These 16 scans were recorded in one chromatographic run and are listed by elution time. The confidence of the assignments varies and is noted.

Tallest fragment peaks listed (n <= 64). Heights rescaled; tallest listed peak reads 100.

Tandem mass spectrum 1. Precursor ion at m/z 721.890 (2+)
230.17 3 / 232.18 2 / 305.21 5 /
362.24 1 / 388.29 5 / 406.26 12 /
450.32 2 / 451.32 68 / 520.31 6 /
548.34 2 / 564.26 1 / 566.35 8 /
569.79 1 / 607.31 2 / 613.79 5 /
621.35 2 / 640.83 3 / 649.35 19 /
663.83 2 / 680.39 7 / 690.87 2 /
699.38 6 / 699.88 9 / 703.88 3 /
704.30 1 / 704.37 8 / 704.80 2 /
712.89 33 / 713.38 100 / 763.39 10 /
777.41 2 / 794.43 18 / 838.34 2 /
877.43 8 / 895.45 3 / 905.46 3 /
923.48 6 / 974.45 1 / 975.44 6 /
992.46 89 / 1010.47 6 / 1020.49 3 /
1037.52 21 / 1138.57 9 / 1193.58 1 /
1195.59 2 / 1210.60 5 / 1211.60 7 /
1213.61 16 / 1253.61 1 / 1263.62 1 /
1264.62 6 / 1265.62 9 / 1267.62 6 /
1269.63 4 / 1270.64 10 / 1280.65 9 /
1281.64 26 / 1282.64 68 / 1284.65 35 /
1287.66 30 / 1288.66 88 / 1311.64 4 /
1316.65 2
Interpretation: [TMTpro]-TNENNDK[TMTpro]
Estimated confidence: 95%
Modifications: a TMTpro tag on the N-terminus and a TMTpro tag on K7
Matched intensity: 51%
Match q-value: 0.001
Organism: Plasmodium falciparum
Stretches of unproven order: none
Assigned peaks:
tag ion 305.21
b1+ 406.26
y1+ 451.32
b2+ 520.31
y2-H2O+ 548.34
y2+ 566.35
a3+ 621.35
b3+ 649.35
y3+ 680.39
parent-H2O++ 712.89
parent-NH3++ 713.38
b4+ 763.39
y4-NH3+ 777.41
y4+ 794.43
b5+ 877.43
y5-H2O+ 905.46
y5+ 923.48
b6-H2O+ 974.45
b6-NH3+ 975.44
b6+ 992.46
y6-NH3+ 1020.49
y6+ 1037.52

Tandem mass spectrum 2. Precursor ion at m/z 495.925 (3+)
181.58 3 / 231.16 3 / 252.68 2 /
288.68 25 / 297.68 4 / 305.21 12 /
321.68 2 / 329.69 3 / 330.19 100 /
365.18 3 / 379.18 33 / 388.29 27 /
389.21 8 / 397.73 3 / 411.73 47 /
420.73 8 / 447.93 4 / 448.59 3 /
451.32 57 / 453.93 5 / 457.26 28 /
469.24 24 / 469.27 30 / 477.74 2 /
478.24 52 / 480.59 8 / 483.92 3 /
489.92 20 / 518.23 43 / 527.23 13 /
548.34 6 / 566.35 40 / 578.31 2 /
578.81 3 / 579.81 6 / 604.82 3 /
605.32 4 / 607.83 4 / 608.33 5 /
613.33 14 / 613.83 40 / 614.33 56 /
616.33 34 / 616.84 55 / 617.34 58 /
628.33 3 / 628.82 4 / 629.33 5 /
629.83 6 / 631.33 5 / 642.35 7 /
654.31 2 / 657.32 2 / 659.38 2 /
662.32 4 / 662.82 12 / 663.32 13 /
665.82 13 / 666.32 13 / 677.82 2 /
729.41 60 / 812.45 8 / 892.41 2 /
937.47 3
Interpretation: unknown

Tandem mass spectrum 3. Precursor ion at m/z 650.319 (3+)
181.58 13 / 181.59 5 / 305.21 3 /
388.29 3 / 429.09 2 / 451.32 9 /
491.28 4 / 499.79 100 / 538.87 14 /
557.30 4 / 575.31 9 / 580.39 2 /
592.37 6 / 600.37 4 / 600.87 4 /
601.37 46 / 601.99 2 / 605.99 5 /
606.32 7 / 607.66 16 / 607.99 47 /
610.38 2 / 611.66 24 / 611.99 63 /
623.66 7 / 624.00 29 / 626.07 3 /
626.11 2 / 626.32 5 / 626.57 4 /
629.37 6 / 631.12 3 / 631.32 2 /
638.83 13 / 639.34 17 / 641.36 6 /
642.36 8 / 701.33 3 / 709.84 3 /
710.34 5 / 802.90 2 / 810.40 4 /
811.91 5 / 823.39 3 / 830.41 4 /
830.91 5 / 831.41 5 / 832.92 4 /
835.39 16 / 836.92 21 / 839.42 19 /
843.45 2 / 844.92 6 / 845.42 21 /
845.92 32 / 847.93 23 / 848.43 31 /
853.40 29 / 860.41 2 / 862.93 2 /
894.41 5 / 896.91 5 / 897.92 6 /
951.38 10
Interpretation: [TMTpro]-GGSS[Phospho]YDYNNRK[TMTpro]
Estimated confidence: 60%
Other candidates: [TMTpro]-GGS[Phospho]SYDYNNRK[TMTpro] 25%
The peaks do not settle the modification site.
Organism: Plasmodium falciparum
Assigned peaks, taking the likeliest candidate:
tag ion 305.21
y1+ 451.32
y5-NH3++ 491.28
y5++ 499.79
y6++ 557.30
b4-H3PO4+ 575.31
y7++ 638.83
y7++ 13C 639.34
b6-H3PO4+ 853.40
b6+ 951.38

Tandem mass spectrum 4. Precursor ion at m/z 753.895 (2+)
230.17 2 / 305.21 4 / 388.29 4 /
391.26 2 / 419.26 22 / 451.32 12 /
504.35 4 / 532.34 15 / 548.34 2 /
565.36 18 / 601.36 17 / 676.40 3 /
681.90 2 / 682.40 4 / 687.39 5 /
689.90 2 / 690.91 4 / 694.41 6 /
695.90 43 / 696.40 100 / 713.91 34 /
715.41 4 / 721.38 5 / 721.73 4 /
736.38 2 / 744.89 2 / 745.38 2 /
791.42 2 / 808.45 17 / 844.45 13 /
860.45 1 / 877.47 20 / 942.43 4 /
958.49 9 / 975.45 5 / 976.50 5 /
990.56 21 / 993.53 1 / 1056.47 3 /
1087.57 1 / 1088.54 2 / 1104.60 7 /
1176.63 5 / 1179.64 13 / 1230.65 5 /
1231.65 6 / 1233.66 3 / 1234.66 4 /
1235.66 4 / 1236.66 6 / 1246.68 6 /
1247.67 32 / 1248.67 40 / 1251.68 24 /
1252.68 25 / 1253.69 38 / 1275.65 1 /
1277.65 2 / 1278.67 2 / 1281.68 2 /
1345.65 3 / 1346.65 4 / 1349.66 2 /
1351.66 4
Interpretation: [TMTpro]-NIS[Phospho]NENK[TMTpro]
Estimated confidence: 98%
Modifications: a TMTpro tag on the N-terminus, phosphorylation on S3 and a TMTpro tag on K7
Matched intensity: 31%
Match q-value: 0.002
Organism: Plasmodium falciparum
Stretches of unproven order: none
Assigned peaks:
tag ion 305.21
a1+ 391.26
b1+ 419.26
y1+ 451.32
a2+ 504.35
b2+ 532.34
y2-NH3+ 548.34
y2+ 565.36
b3-H3PO4+ 601.36
y3-H2O+ 676.40
y3+ 694.41
b4-H3PO4+ 715.41
parent-H2O++ 744.89
parent-NH3++ 745.38
y4-NH3+ 791.42
y4+ 808.45
b5-H3PO4+ 844.45
y5-H3PO4+ 877.47
b5+ 942.43
b6-H3PO4+ 958.49
y5+ 975.45
y6-H3PO4+ 990.56
b6+ 1056.47
y6+ 1088.54

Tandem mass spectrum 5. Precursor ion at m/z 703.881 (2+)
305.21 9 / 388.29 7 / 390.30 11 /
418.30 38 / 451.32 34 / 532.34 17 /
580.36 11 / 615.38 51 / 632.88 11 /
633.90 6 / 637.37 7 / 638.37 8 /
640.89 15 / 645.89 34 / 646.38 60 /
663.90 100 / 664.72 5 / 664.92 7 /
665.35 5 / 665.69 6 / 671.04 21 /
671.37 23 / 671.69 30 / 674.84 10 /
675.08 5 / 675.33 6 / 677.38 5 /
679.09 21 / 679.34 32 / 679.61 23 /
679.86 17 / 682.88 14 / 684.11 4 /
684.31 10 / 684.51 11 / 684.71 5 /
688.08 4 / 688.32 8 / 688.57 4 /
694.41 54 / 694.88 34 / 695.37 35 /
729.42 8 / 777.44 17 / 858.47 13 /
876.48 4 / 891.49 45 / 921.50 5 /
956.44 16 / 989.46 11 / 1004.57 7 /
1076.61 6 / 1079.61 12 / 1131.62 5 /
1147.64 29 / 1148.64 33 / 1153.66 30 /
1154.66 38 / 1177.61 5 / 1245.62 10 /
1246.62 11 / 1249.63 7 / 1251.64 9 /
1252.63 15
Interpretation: [TMTpro]-INT[Phospho]GADK[TMTpro]
Estimated confidence: 80%
Assigned peaks:
tag ion 305.21
a1+ 390.30
b1+ 418.30
y1+ 451.32
b2+ 532.34
b3-H3PO4+ 615.38
y4-NH3+ 677.38
y4+ 694.41
parent-H2O++ 694.88
parent-NH3++ 695.37
y5-H3PO4+ 777.44
b6-H3PO4+ 858.47
y6-H3PO4+ 891.49
b6+ 956.44
y6+ 989.46

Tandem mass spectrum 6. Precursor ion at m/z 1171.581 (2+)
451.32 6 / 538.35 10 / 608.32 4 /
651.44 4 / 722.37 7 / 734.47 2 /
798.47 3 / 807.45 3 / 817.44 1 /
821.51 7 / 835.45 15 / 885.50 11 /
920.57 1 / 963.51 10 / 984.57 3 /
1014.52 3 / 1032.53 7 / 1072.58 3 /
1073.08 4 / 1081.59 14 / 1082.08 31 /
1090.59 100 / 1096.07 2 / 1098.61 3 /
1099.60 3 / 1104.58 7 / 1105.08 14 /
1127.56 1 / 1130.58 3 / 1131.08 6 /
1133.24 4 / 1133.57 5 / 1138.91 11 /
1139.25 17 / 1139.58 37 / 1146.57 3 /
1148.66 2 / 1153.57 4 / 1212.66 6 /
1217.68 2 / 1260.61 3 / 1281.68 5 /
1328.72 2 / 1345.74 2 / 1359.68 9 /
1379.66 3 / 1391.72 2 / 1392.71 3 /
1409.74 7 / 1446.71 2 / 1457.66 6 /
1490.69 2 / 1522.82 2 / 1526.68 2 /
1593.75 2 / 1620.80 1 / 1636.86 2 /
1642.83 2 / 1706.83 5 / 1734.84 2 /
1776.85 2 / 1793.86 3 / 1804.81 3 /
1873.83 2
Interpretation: [TMTpro]-SSENIQS[Phospho]NNVSM[Oxidation]ISK[TMTpro]
Estimated confidence: 99%
Modifications: a TMTpro tag on the N-terminus, phosphorylation on S7, oxidation on M12 and a TMTpro tag on K15
Matched intensity: 49%
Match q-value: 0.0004
Organism: Plasmodium falciparum
Stretches of unproven order: S1-E3
Assigned peaks:
y1+ 451.32
y2+ 538.35
b3+ 608.32
y3+ 651.44
b4+ 722.37
y4-CH4SO+ 734.47
y4+ 798.47
a5+ 807.45
b5-H2O+ 817.44
y5-CH4SO+ 821.51
b5+ 835.45
y5+ 885.50
y6-CH4SO+ 920.57
b6+ 963.51
y6+ 984.57
b7-H3PO4+ 1032.53
y7-NH3+ 1081.59
y7+ 1098.61
parent-CH4SO++ 1139.58
b8-H3PO4+ 1146.57
y8-CH4SO+ 1148.66
y8+ 1212.66
b9-H3PO4+ 1260.61
y9-H3PO4+ 1281.68
b10-H3PO4+ 1359.68
y9+ 1379.66
y10-H3PO4+ 1409.74
b11-H3PO4+ 1446.71
b10+ 1457.66
y10-NH3+ 1490.69
y11-H3PO4+ 1522.82
b11-H2O+ 1526.68
b12-H3PO4+ 1593.75
y11+ 1620.80
y12-H3PO4+ 1636.86
b13-H3PO4+ 1706.83
y12+ 1734.84
b14-H3PO4+ 1793.86
b13+ 1804.81
b14-H2O+ 1873.83

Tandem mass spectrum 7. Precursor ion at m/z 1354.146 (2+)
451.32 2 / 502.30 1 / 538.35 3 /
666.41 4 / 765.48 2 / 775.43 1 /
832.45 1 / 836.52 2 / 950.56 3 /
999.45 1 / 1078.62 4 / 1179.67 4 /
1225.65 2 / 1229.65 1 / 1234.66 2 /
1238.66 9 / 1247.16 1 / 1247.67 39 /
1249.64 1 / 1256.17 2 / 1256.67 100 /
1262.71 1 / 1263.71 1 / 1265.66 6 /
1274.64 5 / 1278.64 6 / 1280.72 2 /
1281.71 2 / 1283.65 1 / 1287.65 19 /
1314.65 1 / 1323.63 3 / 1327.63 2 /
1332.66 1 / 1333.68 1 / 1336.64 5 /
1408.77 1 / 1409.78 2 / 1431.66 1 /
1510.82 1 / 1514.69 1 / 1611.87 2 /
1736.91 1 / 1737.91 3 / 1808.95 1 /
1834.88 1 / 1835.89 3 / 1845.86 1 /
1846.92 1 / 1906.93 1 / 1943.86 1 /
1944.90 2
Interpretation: [TMTpro]-GAS[Phospho]TTAGS[Phospho]TTGATTGANAVQSK[TMTpro]
Estimated confidence: 55%
Other candidates: [TMTpro]-GAS[Phospho]TTAGSTT[Phospho]GATTGANAVQSK[TMTpro] 10%; [TMTpro]-GAS[Phospho]TTAGST[Phospho]TGATTGANAVQSK[TMTpro] 10%; [TMTpro]-GAST[Phospho]TAGS[Phospho]TTGATTGANAVQSK[TMTpro] 5%
The peaks do not settle the modification site.
Assigned peaks, taking the likeliest candidate:
y1+ 451.32
b3-H3PO4+ 502.30
y2+ 538.35
y3+ 666.41
y4+ 765.48
b6-H3PO4+ 775.43
b7-H3PO4+ 832.45
y5+ 836.52
y6+ 950.56
b8-H3PO4+ 999.45
y8+ 1078.62
y9+ 1179.67
y10-H2O+ 1262.71
y10-H2O+ 13C 1263.71
y10+ 1280.72
y10+ 13C 1281.71
y12+ 1408.77
y12+ 13C 1409.78
y16-H3PO4+ 1736.91
y16+ 1834.88

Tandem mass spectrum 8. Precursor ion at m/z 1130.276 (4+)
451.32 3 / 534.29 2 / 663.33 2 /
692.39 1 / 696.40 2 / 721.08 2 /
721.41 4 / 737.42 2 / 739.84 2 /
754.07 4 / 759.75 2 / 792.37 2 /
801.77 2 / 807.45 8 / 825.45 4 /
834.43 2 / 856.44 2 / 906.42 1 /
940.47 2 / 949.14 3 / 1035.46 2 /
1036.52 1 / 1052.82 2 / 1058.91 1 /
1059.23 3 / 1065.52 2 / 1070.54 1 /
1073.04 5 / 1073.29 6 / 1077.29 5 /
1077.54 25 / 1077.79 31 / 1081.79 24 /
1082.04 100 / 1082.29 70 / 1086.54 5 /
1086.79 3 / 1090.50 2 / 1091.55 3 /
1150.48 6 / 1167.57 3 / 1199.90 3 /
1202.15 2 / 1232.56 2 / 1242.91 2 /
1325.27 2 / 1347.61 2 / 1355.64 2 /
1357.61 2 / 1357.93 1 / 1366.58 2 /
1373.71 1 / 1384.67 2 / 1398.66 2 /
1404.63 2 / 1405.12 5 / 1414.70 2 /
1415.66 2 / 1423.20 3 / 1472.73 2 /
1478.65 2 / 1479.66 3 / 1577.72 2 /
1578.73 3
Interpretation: [TMTpro]-DINM[Oxidation]YYPTQYK[TMTpro]NSSDGSYNSSLS[Phospho]MQNENMK[TMTpro]
Estimated confidence: 10%
Other candidates: [TMTpro]-DINM[Oxidation]Y[Phospho]YPTQYK[TMTpro]NSSDGSYNSSLSMQNENMK[TMTpro] 10%; [TMTpro]-DINM[Oxidation]YY[Phospho]PTQYK[TMTpro]NSSDGSYNSSLSMQNENMK[TMTpro] 5%; [TMTpro]-DINMYYPTQYK[TMTpro]NSSDGSYNSSLS[Phospho]M[Oxidation]QNENMK[TMTpro] 5%
The peaks do not settle the modification site.
Assigned peaks, taking the likeliest candidate:
y1+ 451.32
y6++ 534.29
y3+ 696.40
y9++ 739.84
y4-H2O+ 807.45
y4+ 825.45
y9+ 1478.65
y9+ 13C 1479.66

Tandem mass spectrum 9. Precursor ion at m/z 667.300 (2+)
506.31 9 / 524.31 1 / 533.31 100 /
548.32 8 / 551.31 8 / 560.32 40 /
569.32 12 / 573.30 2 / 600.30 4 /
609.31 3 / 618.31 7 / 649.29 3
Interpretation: no reliable match

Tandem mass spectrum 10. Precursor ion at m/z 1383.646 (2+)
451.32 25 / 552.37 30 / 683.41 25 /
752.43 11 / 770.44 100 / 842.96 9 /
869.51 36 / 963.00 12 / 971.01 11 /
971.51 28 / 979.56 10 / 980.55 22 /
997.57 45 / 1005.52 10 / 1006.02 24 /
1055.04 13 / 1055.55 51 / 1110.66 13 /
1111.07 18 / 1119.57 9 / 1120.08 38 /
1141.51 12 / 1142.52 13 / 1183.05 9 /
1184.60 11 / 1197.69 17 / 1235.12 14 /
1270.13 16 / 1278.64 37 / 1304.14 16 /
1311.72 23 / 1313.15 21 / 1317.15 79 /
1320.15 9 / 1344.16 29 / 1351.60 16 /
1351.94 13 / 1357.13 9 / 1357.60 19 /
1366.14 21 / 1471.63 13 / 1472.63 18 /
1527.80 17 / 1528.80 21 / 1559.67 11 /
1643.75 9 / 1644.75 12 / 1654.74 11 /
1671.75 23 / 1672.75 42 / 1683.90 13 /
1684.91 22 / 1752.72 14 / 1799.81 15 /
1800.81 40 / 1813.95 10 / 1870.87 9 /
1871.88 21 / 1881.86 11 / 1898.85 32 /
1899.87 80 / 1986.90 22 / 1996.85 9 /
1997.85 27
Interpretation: [Acetyl]-ASTEEVS[Phospho]QERSENSIQVSMTK[TMTpro]
Estimated confidence: 98%
Modifications: acetylation on the N-terminus, phosphorylation on S7 and a TMTpro tag on K21
Matched intensity: 45%
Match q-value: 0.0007
Organism: Plasmodium falciparum
Stretches of unproven order: A1-S7, Q8-E9, S11-E12
Assigned peaks:
y1+ 451.32
y2+ 552.37
y3+ 683.41
y4-H2O+ 752.43
y4+ 770.44
y5+ 869.51
y14++ 971.01
y6-H2O+ 979.56
y6-NH3+ 980.55
y6+ 997.57
y15-H3PO4++ 1005.52
y15-H3PO4++ 13C 1006.02
y7+ 1110.66
y17-H3PO4++ 1119.57
b10-H3PO4+ 1141.51
b10-H3PO4+ 13C 1142.52
y8+ 1197.69
y9+ 1311.72
b12-H3PO4+ 1357.60
b13-H3PO4+ 1471.63
b13-H3PO4+ 13C 1472.63
y11+ 1527.80
y11+ 13C 1528.80
b15-H3PO4+ 1671.75
b15-H3PO4+ 13C 1672.75
y12+ 1683.90
y12+ 13C 1684.91
b16-H3PO4+ 1799.81
b17+ 1996.85

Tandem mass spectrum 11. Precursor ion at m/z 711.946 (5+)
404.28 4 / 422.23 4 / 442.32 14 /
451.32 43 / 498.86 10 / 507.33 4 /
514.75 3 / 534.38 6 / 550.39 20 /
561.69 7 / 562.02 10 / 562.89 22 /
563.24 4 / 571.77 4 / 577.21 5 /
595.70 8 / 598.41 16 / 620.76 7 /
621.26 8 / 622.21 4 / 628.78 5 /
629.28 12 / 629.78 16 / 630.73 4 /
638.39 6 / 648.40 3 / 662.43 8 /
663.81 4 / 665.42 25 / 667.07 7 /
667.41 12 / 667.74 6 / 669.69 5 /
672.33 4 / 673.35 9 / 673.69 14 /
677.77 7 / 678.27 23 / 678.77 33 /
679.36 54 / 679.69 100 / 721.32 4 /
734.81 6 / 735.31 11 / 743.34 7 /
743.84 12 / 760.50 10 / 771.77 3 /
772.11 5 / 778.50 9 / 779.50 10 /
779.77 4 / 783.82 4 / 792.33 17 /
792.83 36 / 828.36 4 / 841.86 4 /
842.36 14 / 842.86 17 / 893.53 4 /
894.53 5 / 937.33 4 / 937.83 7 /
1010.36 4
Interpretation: [Acetyl]-S[Phospho]DHEM[Oxidation]YDNIDAGASQTYPVQAGAIK[TMTpro]K[TMTpro]
Estimated confidence: 55%
Other candidates: [Acetyl]-SDHEM[Oxidation]Y[Phospho]DNIDAGASQTYPVQAGAIK[TMTpro]K[TMTpro] 30%
The peaks do not settle the modification site.
Organism: Plasmodium falciparum
Assigned peaks, taking the likeliest candidate:
y2++ 442.32
y1+ 451.32
y3++ 498.86
y9+++ 507.33
y4++ 534.38
y10+++ 561.69
y10+++ 13C 562.02
y5++ 562.89
internal HEM[Oxidation]Y 577.21
y6++ 598.41
b9++ 622.21
b10-H3PO4++ 630.73
y7++ 662.43
y13+++ 667.07
y9++ 760.50
y17+++ 771.77
y17+++ 13C 772.11
b16++ 937.33
b16++ 13C 937.83
b17-NH3++ 1010.36

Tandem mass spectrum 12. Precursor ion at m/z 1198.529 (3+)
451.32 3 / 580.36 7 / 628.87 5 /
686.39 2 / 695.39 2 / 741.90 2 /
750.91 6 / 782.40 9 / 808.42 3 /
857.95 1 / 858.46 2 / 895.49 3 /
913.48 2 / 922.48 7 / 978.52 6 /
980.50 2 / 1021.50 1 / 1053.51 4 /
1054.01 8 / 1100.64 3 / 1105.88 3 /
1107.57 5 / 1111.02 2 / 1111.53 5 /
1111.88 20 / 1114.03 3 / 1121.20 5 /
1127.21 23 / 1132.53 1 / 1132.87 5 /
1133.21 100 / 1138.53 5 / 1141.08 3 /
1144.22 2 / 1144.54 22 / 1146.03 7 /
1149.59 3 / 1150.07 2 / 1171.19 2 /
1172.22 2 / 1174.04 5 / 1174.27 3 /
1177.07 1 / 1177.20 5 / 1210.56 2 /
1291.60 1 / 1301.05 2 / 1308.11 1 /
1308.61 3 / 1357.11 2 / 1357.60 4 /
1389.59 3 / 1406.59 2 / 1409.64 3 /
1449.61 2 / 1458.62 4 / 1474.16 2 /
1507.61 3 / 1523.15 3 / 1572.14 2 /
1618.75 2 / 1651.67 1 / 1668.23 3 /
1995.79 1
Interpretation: no reliable match

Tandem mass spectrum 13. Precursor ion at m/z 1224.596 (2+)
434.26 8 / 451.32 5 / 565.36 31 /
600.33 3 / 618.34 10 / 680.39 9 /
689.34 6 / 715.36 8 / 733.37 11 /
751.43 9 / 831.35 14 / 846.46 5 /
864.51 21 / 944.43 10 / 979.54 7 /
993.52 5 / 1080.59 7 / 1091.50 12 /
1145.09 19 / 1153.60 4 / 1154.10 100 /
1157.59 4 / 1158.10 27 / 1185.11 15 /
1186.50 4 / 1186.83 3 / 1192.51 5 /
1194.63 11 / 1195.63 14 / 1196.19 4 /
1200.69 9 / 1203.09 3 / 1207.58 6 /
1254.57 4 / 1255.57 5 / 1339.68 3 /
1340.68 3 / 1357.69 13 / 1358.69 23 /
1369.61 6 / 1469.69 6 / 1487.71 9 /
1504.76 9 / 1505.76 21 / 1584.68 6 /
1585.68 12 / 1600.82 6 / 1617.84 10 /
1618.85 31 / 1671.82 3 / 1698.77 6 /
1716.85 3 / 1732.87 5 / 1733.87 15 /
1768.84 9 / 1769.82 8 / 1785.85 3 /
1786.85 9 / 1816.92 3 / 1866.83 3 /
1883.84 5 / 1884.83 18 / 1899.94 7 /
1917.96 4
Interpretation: [TMTpro]-ETT[Phospho]DLFYNTDLADNK[TMTpro]
Estimated confidence: 60%
Other candidates: [TMTpro]-ET[Phospho]TDLFYNTDLADNK[TMTpro] 40%
The peaks do not settle the modification site.
Organism: Plasmodium falciparum
Assigned peaks, taking the likeliest candidate:
b1+ 434.26
y1+ 451.32
y2+ 565.36
b3-H3PO4+ 618.34
y3+ 680.39
b4-H3PO4+ 733.37
y4+ 751.43
b4+ 831.35
b5-H3PO4+ 846.46
y5+ 864.51
b5+ 944.43
y6+ 979.54
b6-H3PO4+ 993.52
y7+ 1080.59
b6+ 1091.50
y8+ 1194.63
y8+ 13C 1195.63
b7+ 1254.57
b7+ 13C 1255.57
y9-H2O+ 1339.68
y9-H2O+ 13C 1340.68
y9+ 1357.69
y10+ 1504.76
b10+ 1584.68
y11-NH3+ 1600.82
y11+ 1617.84
y12+ 1732.87
b13-H3PO4+ 1785.85
b13+ 1883.84

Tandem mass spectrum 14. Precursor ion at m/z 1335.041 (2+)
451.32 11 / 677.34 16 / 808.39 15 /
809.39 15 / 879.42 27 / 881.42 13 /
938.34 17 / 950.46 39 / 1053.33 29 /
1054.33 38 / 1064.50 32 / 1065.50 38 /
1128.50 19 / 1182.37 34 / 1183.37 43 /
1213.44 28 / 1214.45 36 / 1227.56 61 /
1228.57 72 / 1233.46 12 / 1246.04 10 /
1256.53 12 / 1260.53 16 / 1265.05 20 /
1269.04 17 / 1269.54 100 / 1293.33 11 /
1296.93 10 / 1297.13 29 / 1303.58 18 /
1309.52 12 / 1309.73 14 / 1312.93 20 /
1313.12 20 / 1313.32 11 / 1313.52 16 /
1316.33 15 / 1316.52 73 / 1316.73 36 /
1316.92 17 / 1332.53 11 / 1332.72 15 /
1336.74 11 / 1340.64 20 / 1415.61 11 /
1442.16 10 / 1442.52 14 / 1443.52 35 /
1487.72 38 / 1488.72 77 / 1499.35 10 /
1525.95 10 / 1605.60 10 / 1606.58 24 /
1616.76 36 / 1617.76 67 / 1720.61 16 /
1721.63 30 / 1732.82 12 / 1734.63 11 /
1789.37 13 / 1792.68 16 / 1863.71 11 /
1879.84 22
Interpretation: [TMTpro]-NEEMAANYLFENM[Oxidation]NDFTS[Phospho]E
Estimated confidence: 50%
Other candidates: [TMTpro]-NEEMAANYLFENM[Oxidation]NDFT[Phospho]SE 50%
The peaks do not settle the modification site.
Organism: Plasmodium falciparum
Assigned peaks, taking the likeliest candidate:
b3+ 677.34
b4+ 808.39
b4+ 13C 809.39
b5+ 879.42
b6+ 950.46
y8+ 1053.33
b7+ 1064.50
b7+ 13C 1065.50
y9+ 1182.37
y9+ 13C 1183.37
b8+ 1227.56
b8+ 13C 1228.57
b9+ 1340.64
y11+ 1442.52
b10+ 1487.72
y12+ 1605.60
b11+ 1616.76
b11+ 13C 1617.76

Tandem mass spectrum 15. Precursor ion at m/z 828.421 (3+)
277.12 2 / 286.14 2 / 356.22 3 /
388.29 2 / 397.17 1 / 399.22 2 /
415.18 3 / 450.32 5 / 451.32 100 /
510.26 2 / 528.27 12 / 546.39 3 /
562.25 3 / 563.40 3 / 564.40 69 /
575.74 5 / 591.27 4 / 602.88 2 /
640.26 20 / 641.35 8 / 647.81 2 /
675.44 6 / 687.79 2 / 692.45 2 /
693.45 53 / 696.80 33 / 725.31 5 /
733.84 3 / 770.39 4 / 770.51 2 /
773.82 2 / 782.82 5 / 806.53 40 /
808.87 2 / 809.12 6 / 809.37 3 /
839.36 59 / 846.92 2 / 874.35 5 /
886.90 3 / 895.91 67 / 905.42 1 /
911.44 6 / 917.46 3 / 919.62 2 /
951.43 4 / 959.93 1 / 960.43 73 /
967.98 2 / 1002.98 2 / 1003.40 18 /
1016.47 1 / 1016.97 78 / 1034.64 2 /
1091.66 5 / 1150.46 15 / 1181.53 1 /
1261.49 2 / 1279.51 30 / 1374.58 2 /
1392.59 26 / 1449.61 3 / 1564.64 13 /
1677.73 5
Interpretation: [TMTpro]-T[Phospho]GSDEEFEIGDILEIK[TMTpro]
Estimated confidence: 90%
Other candidates: [TMTpro]-TGS[Phospho]DEEFEIGDILEIK[TMTpro] 10%
The peaks do not settle the modification site.
Modifications: a TMTpro tag on the N-terminus, phosphorylation on T1 and a TMTpro tag on K16
Matched intensity: 49%
Organism: Plasmodium falciparum
Stretches of unproven order: T1-E5
Assigned peaks, taking the likeliest candidate:
internal EF 277.12
internal IGD 286.14
internal ILE 356.22
internal IGDI 399.22
internal EIGD 415.18
y1+ 451.32
y2-H2O+ 546.39
y2+ 564.40
y8++ 602.88
y3-H2O+ 675.44
y3+ 693.45
y4+ 806.53
b5+ 874.35
b6-H3PO4+ 905.42
y5+ 919.62
b6+ 1003.40
y6+ 1034.64
y7+ 1091.66
b7+ 1150.46
b8-H3PO4+ 1181.53
b8-H2O+ 1261.49
b8+ 1279.51
b9-H2O+ 1374.58
b9+ 1392.59
b10+ 1449.61
b11+ 1564.64
b12+ 1677.73

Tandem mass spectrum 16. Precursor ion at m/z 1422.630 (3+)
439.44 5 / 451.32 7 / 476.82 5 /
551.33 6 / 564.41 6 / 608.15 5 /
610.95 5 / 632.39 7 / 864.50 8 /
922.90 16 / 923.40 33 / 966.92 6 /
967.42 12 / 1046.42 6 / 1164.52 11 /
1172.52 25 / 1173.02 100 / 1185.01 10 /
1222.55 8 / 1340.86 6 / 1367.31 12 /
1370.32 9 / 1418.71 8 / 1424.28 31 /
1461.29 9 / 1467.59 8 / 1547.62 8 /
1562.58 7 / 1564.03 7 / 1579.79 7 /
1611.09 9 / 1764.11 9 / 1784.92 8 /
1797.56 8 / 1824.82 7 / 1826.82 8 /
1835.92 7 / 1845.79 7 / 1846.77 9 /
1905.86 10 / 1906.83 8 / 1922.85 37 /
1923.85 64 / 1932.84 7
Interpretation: no confident match

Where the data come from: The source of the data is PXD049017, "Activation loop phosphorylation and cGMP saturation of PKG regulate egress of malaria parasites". Biological source: Plasmodium falciparum 3D7. The study examines how stimulation loop phosphorylation (T695) and cGMP binding regulate the Plasmodium falciparum cGMP-dependent protein kinase PKG during egress. Schizonts from a PKG-GFP control line and rapamycin-treated T695A and T695E mutant lines were synchronised with compound 2, released for 15 minutes, and profiled by TMTpro 18-plex phosphoproteomics. All conditions are mixed in each run. Saponin-lysed schizonts, urea extraction, LysC/trypsin digestion, TMTpro 18-plex labelling, SMOAC (TiO2 and Fe-NTA) phosphopeptide enrichment, high-pH reversed-phase fractionation; nanoLC on 50 cm EASY-Spray column, Orbitrap DDA with HCD MS2 and SPS MS3. Sample conditions: strain: 3D7; material: schizonts; treatment: compound 2 for 2 h then washout for 15 min; extract: phosphopeptides (SMOAC TiO2 and Fe-NTA), high pH reversed-phase fraction; tmt mix: PKG-GFP control, pkg T695A and pkg T695E lines (rapamycin treated), 3 biological x 2 technical replicates; fraction: 4. Proteolytic enzyme: trypsin. How were the spectra acquired? On Orbitrap Eclipse, using CID.